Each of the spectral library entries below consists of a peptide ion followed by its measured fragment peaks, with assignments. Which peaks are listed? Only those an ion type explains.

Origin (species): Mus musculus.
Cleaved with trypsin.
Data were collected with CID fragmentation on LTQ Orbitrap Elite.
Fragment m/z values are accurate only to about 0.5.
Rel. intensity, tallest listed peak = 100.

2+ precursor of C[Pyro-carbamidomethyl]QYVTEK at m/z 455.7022
272.2 [11] b2
377.2 [50] y3
418.1 [8] b3-NH3
446.4 [100] precursor-H2O²⁺
476.3 [11] y4
534.2 [41] b4
639.5 [17] y5
Match confidence: very likely